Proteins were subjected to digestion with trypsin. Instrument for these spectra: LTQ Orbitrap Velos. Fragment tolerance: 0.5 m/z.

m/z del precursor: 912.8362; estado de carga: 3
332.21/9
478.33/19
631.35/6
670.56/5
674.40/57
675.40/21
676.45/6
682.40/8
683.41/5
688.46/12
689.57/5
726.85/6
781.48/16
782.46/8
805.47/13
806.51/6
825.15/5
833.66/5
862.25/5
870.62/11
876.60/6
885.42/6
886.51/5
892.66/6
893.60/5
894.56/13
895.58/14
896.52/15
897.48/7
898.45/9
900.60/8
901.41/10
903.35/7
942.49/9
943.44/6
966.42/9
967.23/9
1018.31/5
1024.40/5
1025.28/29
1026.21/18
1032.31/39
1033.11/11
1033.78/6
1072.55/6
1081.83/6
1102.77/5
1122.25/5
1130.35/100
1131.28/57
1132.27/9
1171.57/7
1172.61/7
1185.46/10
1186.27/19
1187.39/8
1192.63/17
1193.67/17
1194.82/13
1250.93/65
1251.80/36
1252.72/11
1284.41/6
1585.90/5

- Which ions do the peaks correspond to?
  y6 (674.40); y7 (805.47); y8 (942.49); y10 (1171.57); y16 2+ (876.60); y19 2+ (1025.28); y20 2+ (1081.83); y21 2+ (1130.35); y23 2+ (1250.93); b4 (478.33); b6 (688.46); b14 2+ (726.85); b18 2+ (966.42); b19 2+ (1032.31); y22-H2O 2+ (1185.46); b3-H2O (332.21); a8 (870.62); b8 or b17 2+ (898.45); y6 isotope (675.40); b6 isotope (689.57); y7 isotope (806.51); y8 isotope (943.44)

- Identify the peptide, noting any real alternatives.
  HVLQPLPLSSPGILITQHMPPGFTR, 85%